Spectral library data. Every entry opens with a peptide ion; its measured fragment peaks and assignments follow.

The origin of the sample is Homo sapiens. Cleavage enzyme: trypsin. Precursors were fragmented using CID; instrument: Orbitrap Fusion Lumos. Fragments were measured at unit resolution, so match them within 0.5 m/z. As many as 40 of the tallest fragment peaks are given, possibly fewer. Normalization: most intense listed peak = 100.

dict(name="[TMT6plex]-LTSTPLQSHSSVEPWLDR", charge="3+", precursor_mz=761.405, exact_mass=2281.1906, x=[584.12, 589.44, 598.16, 604.57, 613.69, 632.47, 633.32, 641.64, 657.01, 676.15, 685.13, 686.39, 687.41, 712.19, 723.56, 726.04, 734.82, 749.86, 755.79, 790.20, 798.82, 799.51, 815.45, 816.47, 842.56, 843.57, 970.71, 971.63, 1001.58, 1002.60, 1046.11, 1055.02, 1057.70, 1058.69, 1062.99, 1063.80, 1064.81, 1088.59, 1089.64, 1313.67], height=[36, 24, 38, 31, 49, 64, 26, 100, 27, 57, 30, 95, 47, 23, 40, 49, 49, 77, 23, 34, 42, 84, 38, 30, 34, 23, 53, 39, 57, 55, 24, 76, 46, 39, 44, 56, 43, 82, 86, 25], assignment=["", "y_4", "b_9(2+)", "", "y_10(2+) or y_16(3+)", "b_4", "b_4 iso1", "b_10(2+)", "y_11(2+)", "", "b_11(2+)", "y_5", "y_5 iso1", "y_12-H2O(2+)", "", "", "b_12(2+)", "", "parent-H2O(3+)", "", "", "", "y_6", "", "b_6", "b_6 iso1", "y_17(2+) or b_7", "", "y_8", "", "", "b_17(2+)", "b_8", "b_8 iso1", "", "", "", "y_9", "", ""])
Chance of being right: 99%

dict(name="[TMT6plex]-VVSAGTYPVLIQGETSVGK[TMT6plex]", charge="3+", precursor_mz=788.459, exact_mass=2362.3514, x=[376.32, 416.32, 432.58, 433.38, 532.44, 552.42, 609.01, 619.50, 665.49, 720.54, 728.97, 729.59, 737.47, 744.55, 756.57, 758.06, 770.51, 776.59, 811.95, 822.61, 849.60, 864.08, 873.13, 888.57, 889.55, 898.67, 906.64, 907.66, 916.66, 948.17, 957.20, 966.19, 985.61, 994.67, 1006.67, 1034.67, 1081.66, 1103.68, 1216.79, 1329.85], height=[16, 4, 5, 69, 27, 5, 20, 14, 23, 10, 4, 4, 4, 5, 5, 12, 7, 13, 6, 9, 4, 5, 36, 5, 5, 21, 13, 73, 5, 6, 100, 5, 5, 22, 6, 6, 4, 9, 8, 16], assignment=["y_1", "y_2-NH3", "", "y_2", "y_3", "b_9(2+)", "b_10(2+)", "y_4", "b_11(2+)", "y_5", "y_12(2+)", "", "", "b_6", "", "b_13(2+)", "", "", "", "b_14(2+)", "y_6", "b_15-H2O(2+)", "b_15(2+)", "y_7-H2O", "", "", "y_7", "b_7 or b_16-H2O(2+)", "", "", "b_17-H2O(2+)", "b_17(2+)", "b_18-H2O(2+)", "b_18(2+)", "", "y_8", "", "b_9", "b_10", "b_11"])
Chance of being right: 99%

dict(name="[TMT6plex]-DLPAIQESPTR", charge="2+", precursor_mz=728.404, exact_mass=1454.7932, x=[345.27, 376.28, 430.36, 458.32, 460.27, 532.37, 626.39, 633.35, 637.45, 664.49, 674.97, 692.75, 696.46, 700.43, 706.63, 707.45, 710.53, 711.37, 716.52, 719.59, 739.60, 781.78, 817.23, 819.39, 866.81, 867.67, 871.04, 899.09, 904.55, 996.66, 998.60, 999.46, 1083.71, 1111.73, 1226.66, 1297.66, 1298.65, 1299.77, 1300.77, 1301.78], height=[61, 16, 17, 39, 45, 10, 21, 16, 14, 26, 11, 13, 30, 13, 25, 23, 23, 12, 16, 68, 13, 11, 16, 18, 12, 15, 11, 26, 13, 47, 100, 10, 21, 43, 13, 20, 25, 14, 19, 15], assignment=["b_1", "", "a_2", "b_2", "y_4", "", "b_4", "", "", "", "", "", "", "y_6-NH3", "", "", "", "", "", "parent-H2O(2+)", "b_5", "", "", "", "", "b_6", "", "", "", "b_7", "y_9", "y_9 iso1", "b_8", "y_10", "", "", "", "", "", ""])
Chance of being right: 99%